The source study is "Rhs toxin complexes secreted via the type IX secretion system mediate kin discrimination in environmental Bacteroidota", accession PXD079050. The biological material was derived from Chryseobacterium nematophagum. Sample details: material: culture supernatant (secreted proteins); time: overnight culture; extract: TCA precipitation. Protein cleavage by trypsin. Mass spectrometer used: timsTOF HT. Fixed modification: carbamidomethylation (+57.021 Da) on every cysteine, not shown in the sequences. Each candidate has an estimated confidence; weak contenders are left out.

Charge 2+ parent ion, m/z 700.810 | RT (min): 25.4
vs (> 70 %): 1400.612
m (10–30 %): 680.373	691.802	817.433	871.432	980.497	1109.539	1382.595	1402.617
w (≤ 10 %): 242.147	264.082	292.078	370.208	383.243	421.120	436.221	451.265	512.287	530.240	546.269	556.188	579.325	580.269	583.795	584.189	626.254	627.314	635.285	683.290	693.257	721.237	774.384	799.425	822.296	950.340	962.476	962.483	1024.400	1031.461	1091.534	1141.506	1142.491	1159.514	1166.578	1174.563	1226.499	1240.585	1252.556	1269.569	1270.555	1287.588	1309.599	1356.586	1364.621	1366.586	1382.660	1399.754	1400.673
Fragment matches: 264.08 a2, 292.08 b2, 421.12 b3, 451.27 y3, 530.24 int. YHTQ, 546.27 y8-H2O 2+, 556.19 a4, 579.33 y4, 584.19 b4, 680.37 y5, 691.80 precursor-H2O 2+, 721.24 b5, 799.43 y6-H2O, 817.43 y6, 822.30 b6, 950.34 b7, 962.48 y7-H2O, 980.50 y7, 1091.53 y8-H2O, 1109.54 y8, 1226.50 b9, 1240.59 y9, 1400.61 precursor
Rank 1: CMEYHTQYLR (prob. 0.99)
Modified residues: only the fixed ones
Elemental formula: C60H89N17O18S2
Intensity explained: 64%
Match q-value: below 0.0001
Precursor neutral mass: 1399.605 Da